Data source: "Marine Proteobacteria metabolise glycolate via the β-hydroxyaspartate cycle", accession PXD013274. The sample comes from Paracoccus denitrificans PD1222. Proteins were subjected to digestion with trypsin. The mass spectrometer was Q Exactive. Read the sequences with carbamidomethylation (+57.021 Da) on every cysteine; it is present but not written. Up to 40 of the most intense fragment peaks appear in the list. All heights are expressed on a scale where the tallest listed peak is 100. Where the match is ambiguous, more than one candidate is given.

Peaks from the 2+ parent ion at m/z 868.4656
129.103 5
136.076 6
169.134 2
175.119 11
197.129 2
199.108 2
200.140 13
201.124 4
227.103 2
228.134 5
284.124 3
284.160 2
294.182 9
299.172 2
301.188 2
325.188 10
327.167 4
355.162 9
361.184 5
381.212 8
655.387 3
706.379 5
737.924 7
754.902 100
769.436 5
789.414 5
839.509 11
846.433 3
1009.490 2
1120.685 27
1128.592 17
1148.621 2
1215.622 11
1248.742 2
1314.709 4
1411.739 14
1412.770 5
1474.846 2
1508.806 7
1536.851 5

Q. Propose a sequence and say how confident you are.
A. NLPPVSPEILSLDADR - 99%

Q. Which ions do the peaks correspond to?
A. 169.134 = int PV-28 | 175.119 = y1 | 197.129 = int PV | 199.108 = int PE-28 | 200.140 = a2 | 201.124 = int LS | 227.103 = int PE | 228.134 = b2 | 284.160 = int PVS | 294.182 = int PPV | 325.188 = b3 | 361.184 = y3 | 381.212 = int PPVS | 706.379 = y13(2+) | 754.902 = y14(2+) | 789.414 = y7 | 1128.592 = y10 | 1215.622 = y11 | 1314.709 = y12 | 1411.739 = y13 | 1508.806 = y14
Probably co-isolated: VYPEGAPLAPVIGNIAR, 2+, precursor 868.99. Ions: 839.509 = y8 | 1120.685 = y11 | 1248.742 = y13 | 1474.846 = y15